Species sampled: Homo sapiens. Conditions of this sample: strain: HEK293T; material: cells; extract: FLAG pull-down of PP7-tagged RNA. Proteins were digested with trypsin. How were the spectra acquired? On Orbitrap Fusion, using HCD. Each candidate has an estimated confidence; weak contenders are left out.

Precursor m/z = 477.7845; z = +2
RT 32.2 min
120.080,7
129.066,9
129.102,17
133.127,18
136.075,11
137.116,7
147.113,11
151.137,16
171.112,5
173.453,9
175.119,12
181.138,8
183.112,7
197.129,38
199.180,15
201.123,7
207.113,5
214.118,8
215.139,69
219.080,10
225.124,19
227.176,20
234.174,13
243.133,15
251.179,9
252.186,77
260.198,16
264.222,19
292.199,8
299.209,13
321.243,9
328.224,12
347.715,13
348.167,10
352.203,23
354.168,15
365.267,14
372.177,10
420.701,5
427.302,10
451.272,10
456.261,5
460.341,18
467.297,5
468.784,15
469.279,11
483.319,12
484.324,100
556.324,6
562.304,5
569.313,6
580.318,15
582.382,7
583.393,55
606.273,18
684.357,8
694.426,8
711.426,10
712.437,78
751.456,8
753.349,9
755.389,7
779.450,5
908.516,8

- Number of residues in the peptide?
  It contains 9 residues.

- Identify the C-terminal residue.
  Lysine, symbol K.

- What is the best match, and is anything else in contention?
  {"EIEVGGGR[Label:13C(6)]K[Label:2H(4)]": "high, 99%"}

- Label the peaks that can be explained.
  - y1-18, 133.127
- y1, 151.137
- int VGG, 214.118
- a2, 215.139
- b2-18, 225.124
- b2, 243.133
- y6^2, 292.199
- y7-18^2, 347.715
- b3-18, 354.168
- b3, 372.177
- y4, 427.302
- y5-17, 467.297
- precursor-18^2, 468.784
- y5, 484.324
- y6, 583.393
- y7-18, 694.426
- y7, 712.437

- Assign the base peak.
  The annotation at m/z 484.324 is y5, which stands for the last 5 residues (GGGRK), charge 1+.

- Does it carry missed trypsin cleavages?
  Missed cleavages: none.